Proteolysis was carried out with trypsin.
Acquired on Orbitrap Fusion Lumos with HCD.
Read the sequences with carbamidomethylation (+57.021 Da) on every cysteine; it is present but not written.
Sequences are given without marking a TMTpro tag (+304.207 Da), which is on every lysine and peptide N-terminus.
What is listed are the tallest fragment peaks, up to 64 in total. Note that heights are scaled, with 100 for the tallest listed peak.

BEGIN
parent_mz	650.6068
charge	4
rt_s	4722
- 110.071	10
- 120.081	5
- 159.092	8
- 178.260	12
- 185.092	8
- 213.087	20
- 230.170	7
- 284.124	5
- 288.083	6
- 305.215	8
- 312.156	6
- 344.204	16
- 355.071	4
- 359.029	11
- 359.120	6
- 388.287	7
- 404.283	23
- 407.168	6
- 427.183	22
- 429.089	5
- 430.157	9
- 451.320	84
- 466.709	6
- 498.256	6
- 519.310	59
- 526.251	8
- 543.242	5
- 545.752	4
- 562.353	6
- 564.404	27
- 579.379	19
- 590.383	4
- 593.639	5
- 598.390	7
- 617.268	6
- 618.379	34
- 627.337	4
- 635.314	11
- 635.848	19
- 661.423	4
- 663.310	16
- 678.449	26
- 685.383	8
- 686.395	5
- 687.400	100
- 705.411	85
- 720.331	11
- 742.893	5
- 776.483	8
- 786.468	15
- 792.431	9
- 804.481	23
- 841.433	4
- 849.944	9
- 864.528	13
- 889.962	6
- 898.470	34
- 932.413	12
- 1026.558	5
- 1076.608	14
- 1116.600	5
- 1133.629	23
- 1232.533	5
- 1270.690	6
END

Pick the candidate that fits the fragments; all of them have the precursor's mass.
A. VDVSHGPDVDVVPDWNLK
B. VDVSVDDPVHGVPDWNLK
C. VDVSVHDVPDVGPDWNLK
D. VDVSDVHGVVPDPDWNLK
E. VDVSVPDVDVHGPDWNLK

Which one? E, VDVSVPDVDVHGPDWNLK. Compare the matched b and y ions: 9 for A, 12 for B, 12 for C, 9 for D and 18 for E.

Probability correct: 0.99
Labelled peaks: H immonium at 110.071, W immonium at 159.092, int PD-CO at 185.092, int PD at 213.087, cleaved tag at 305.215, int VPD at 312.156, b1 at 404.283, int HGPD at 407.168, int PDVD at 427.183, y1 at 451.320, b2 at 519.310, int PDVDV at 526.251, y2 at 564.404, a3 at 590.383, b3 at 618.379, y8-NH3++ at 627.337, y8++ at 635.848, y3-NH3 at 661.423, int PDVDVH at 663.310, y3 at 678.449, y9++ at 685.383, b4-H2O at 687.400, b4 at 705.411, y10++ at 742.893, a5 at 776.483, b5-H2O at 786.468, y11++ at 792.431, b5 at 804.481, y12-NH3++ at 841.433, y12++ at 849.944, y4 at 864.528, y13-NH3++ at 889.962, y13++ at 898.470, y6 at 1076.608, y7-NH3 at 1116.600, y7 at 1133.629, y8 at 1270.690